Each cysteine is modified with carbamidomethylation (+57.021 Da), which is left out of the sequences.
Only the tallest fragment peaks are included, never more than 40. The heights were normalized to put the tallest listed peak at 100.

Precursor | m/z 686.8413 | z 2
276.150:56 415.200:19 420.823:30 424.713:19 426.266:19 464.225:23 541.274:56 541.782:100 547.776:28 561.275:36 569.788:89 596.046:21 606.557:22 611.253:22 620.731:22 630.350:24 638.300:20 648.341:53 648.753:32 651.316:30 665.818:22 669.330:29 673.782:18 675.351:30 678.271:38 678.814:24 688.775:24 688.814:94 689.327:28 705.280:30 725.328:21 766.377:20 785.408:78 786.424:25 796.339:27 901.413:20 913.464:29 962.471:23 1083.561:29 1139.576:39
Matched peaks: 276.150 is y2; 464.225 is y4; 541.274 is y10^2; 561.275 is y11-NH3^2; 569.788 is y11^2; 630.350 is y6-H2O; 648.341 is y6; 651.316 is y12^2; 725.328 is b7; 785.408 is y7; 913.464 is y8
Plausible peptides: {"AYGPAQHAISTEK": 0.90}
Modified residues: none
Theoretical neutral mass: 1371.6783 Da
Intensity explained: 36%
Backbone bonds with an ion: 8 of 12
Neutral mass: 1371.668 Da
Cleavage: one end was not made by the enzyme

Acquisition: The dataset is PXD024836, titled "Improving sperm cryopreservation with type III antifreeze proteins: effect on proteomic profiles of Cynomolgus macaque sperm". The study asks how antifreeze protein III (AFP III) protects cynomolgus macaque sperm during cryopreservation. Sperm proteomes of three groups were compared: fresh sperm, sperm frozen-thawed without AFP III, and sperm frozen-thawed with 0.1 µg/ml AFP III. Experimental condition: organism: Macaca fascicularis; material: sperm. Proteolysis was carried out with trypsin. The experiment used timsTOF Pro as its mass spectrometer.